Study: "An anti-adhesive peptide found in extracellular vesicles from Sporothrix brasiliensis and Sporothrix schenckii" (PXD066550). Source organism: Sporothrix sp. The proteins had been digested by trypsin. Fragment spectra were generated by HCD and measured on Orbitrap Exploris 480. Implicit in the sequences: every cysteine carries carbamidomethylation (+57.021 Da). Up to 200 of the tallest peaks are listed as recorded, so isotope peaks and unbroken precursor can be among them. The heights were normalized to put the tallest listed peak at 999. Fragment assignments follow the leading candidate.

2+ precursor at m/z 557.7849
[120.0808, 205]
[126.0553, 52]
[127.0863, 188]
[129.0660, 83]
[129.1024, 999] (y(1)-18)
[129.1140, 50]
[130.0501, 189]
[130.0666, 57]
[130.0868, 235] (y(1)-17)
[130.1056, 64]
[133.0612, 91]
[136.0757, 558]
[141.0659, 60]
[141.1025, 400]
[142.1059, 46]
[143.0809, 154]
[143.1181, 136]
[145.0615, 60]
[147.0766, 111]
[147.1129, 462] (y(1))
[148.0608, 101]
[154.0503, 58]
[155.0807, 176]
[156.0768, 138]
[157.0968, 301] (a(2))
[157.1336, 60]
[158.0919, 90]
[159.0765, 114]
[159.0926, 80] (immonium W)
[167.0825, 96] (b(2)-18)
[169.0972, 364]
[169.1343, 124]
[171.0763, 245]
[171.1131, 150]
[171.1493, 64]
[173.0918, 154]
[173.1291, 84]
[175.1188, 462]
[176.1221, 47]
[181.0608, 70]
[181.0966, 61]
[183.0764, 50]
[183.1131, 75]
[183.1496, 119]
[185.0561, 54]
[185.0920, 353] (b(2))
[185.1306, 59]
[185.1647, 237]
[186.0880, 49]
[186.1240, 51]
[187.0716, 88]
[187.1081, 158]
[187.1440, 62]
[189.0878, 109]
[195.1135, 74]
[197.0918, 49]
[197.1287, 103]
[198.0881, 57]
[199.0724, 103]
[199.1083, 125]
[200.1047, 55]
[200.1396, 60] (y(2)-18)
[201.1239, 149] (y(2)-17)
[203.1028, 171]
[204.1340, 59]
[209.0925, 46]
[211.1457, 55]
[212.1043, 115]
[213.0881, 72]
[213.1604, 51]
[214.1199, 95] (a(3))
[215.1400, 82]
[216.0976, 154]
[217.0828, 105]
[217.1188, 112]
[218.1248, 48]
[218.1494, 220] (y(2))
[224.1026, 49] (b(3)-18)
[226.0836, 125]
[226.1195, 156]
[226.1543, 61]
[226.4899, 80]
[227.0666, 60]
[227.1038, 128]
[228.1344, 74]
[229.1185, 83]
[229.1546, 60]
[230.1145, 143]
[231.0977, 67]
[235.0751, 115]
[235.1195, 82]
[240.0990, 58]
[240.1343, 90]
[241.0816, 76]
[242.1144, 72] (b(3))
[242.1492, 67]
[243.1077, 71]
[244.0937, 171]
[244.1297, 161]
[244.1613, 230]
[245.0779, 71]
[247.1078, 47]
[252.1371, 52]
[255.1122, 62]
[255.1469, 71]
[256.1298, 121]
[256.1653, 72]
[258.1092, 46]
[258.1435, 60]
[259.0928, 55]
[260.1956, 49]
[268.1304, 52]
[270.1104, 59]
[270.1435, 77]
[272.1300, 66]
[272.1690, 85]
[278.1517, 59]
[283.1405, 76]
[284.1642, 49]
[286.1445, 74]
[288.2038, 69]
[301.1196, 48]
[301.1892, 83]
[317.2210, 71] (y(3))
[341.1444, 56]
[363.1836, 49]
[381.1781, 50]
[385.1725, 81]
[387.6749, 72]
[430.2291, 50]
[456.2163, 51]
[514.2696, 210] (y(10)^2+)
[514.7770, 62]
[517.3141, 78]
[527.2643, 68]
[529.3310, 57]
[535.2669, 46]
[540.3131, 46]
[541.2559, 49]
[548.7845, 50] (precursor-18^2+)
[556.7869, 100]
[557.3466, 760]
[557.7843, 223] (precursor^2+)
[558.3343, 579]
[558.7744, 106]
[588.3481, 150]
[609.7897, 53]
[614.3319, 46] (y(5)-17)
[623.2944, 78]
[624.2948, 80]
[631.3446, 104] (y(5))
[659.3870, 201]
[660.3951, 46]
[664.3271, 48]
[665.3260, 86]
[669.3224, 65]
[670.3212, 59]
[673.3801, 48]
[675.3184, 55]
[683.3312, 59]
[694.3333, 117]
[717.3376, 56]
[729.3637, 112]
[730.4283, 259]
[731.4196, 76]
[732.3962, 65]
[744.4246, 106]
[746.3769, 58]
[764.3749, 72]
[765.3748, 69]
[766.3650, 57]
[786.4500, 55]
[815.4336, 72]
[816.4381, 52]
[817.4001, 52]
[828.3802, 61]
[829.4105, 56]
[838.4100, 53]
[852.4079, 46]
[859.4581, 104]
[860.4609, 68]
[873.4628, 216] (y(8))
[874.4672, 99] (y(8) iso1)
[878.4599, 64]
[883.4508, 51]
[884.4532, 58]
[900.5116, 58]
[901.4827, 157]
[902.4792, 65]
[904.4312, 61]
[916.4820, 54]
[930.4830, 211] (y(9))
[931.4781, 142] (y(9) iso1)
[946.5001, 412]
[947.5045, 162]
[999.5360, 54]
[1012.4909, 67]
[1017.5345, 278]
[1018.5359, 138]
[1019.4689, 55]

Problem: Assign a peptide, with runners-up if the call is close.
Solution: SPGGANQWVAK
Probability correct: 0.99

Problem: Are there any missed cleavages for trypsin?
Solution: None present.

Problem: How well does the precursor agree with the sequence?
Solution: Calc. m/z 557.7856, error -1.3 ppm.

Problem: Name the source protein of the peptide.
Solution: Catalase-peroxidase (katG, A0ABP0BE29, Sporothrix eucalyptigena), residues 341 to 351; the same sequence is also encoded elsewhere (other genes: 1).

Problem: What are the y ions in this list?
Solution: y1, y2, y3, y5, y8, y9 and y10.